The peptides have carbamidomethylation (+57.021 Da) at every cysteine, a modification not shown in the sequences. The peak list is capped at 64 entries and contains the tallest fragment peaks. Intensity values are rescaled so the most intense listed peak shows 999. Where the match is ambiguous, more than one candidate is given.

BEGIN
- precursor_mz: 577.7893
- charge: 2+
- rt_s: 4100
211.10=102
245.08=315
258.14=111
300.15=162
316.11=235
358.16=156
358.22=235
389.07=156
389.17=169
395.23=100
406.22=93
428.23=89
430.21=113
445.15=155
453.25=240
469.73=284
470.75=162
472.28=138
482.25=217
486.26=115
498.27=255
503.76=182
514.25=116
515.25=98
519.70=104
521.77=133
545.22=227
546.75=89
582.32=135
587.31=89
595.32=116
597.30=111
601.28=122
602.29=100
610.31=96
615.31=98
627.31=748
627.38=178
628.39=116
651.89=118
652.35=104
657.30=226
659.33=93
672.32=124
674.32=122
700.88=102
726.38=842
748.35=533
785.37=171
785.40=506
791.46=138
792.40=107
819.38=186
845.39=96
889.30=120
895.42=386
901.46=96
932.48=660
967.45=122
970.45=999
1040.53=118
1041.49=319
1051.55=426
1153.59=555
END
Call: IADEVEKFFG 0.99
Modified residues: none; Elemental formula: C54H79N11O17; Mass error: -1.3 ppm; Bonds covered: 8 of 9; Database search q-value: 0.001; Observed mass: 1153.564 Da; Termini: one end was not made by the enzyme; Order not fixed by the main ion series: F9-G10
Matched peaks:
| m/z | ion |
|---|---|
| 498.27 | y4 |
| 627.31 | y5 |
| 726.38 | y6 |
| 970.45 | y8 |
| 1041.49 | y9 |
| 300.15 | b3 |
| 657.30 | b6 |
| 785.40 | b7 |
| 932.48 | b8 |
| 316.11 | internal ADE |

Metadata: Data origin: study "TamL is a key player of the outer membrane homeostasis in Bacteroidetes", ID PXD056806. Biological source: Flavobacterium johnsoniae. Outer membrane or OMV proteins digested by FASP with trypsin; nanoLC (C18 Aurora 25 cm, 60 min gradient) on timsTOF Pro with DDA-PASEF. Conditions of this sample: medium: CYE medium. The protein sample was treated with trypsin for digestion. Acquisition was done on timsTOF Pro.